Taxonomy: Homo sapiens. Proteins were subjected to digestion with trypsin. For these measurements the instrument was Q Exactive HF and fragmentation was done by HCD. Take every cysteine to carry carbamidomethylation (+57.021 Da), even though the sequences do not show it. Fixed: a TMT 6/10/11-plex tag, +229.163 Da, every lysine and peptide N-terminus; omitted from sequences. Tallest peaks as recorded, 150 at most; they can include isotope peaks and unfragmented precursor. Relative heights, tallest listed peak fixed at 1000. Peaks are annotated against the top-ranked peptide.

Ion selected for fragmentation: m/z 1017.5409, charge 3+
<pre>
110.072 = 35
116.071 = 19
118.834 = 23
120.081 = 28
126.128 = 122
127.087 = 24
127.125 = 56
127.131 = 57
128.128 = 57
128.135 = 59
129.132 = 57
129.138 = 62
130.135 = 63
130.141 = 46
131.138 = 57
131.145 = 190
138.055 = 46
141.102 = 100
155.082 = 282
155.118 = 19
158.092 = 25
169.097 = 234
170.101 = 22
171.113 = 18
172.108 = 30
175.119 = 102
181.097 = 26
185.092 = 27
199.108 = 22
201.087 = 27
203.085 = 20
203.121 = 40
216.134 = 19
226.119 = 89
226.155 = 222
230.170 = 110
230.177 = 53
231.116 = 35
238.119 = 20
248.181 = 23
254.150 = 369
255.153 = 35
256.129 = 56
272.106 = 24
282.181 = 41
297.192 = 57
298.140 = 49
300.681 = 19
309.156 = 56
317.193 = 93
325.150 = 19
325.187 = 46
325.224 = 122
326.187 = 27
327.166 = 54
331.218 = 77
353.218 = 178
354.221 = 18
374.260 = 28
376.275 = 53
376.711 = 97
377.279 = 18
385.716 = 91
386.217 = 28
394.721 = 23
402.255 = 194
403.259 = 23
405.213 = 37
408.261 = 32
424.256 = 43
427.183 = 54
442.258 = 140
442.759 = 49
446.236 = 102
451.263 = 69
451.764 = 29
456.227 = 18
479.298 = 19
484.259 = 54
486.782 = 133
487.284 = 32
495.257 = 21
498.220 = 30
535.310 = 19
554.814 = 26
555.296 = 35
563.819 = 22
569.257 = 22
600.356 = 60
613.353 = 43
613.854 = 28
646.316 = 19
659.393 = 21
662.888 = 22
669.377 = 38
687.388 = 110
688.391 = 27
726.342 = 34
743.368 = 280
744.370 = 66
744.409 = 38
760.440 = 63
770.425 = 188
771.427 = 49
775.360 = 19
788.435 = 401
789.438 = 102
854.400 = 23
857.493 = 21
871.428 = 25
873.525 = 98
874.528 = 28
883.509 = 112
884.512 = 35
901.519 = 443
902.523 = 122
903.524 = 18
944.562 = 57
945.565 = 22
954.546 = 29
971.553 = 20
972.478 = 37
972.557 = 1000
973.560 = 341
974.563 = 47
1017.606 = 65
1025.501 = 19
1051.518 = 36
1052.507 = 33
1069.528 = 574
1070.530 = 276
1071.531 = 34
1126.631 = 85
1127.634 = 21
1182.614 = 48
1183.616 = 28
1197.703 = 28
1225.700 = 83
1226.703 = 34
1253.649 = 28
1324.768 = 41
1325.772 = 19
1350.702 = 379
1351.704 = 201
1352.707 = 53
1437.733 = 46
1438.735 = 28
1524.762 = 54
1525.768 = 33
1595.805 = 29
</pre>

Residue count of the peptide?
The peptide is 29 residues long.

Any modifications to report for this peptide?
No, none.

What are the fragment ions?
175.119 [y1+ +R], 317.193 [y3+ +AA], 446.236 [y4+ +E], 646.316 [y6+ +AE], 743.368 [y7+ +P], 871.428 [y8+ +Q], 972.478 [y9+ +T], 1069.528 [y10+ +P], 1182.614 [y11+ +L], 1253.649 [y12+ +A], 1350.702 [y13+ +P], 1437.733 [y14+ +S], 1524.762 [y15+ +S], 1595.805 [y16+ +A], 331.218 [b1+ +T], 402.255 [b2+ +A], 600.356 [b4+ +PT], 687.388 [b5+ +S], 788.435 [b6+ +T], 901.519 [b7+ +I], 972.557 [b8+ +A], 1126.631 [b10+ +PG], 1225.700 [b11+ +V], 1324.768 [b12+ +V], 158.092 [y1-NH3+], 726.342 [y7-NH3+], 854.400 [y8-NH3+], 1051.518 [y10-H2O+], 1052.507 [y10-NH3+], 669.377 [b5-H2O+], 770.425 [b6-H2O+], 883.509 [b7-H2O+], 954.546 [b8-H2O+], 374.260 [a2+], 659.393 [a5+], 760.440 [a6+], 873.525 [a7+], 944.562 [a8+], 1197.703 [a11+], 127.087 [int. PG-CO], 141.102 [int. AP-CO], 155.082 [int. PG], 169.097 [int. AP], 171.113 [int. PT-CO], 181.097 [int. PT-H2O], 185.092 [int. SP], 199.108 [int. PT], 201.087 [int. AE], 203.085 [int. MA], 203.121 [int. VM-CO], 226.119 [int. QP], 231.116 [int. VM], 238.119 [int. SPA-H2O], 254.150 [int. PGV], 256.129 [int. SPA], 282.181 [int. IAP], 298.140 [int. PAE], 309.156 [int. PTQ-H2O], 325.187 [int. APGV], 327.166 [int. PTQ], 353.218 [int. PGVV], 427.183 [int. PAEE], 484.259 [int. PGVVM], 495.257 [int. PTQPA], 498.220 [int. PAEEA], 555.296 [int. PGVVMA], 569.257 [int. PAEEAA], 230.170 [intact tag], 126.128 [tag reporter], 127.125 [tag reporter], 127.131 [tag reporter], 128.128 [tag reporter], 128.135 [tag reporter], 129.132 [tag reporter], 129.138 [tag reporter], 130.135 [tag reporter], 130.141 [tag reporter], 131.138 [tag reporter], 131.145 [tag reporter], 170.101 [int. AP M+1], 255.153 [int. PGV M+1], 354.221 [int. PGVV M+1], 403.259 [b2+ M+1], 688.391 [b5+ M+1], 744.370 [y7+ M+1], 771.427 [b6-H2O+ M+1], 789.438 [b6+ M+1], 874.528 [a7+ M+1], 884.512 [b7-H2O+ M+1], 902.523 [b7+ M+1], 903.524 [b7+ M+2], 945.565 [a8+ M+1], 973.560 [b8+ M+1], 974.563 [b8+ M+2], 1070.530 [y10+ M+1], 1071.531 [y10+ M+2], 1127.634 [b10+ M+1], 1183.616 [y11+ M+1], 1226.703 [b11+ M+1], 1325.772 [b12+ M+1], 1351.704 [y13+ M+1], 1352.707 [y13+ M+2], 1438.735 [y14+ M+1], 1525.768 [y15+ M+1]

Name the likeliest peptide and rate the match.
TAPTSTIAPGVVMASSPALPTQPAEEAAR
Estimated confidence: almost certain
Lower-ranked matches: -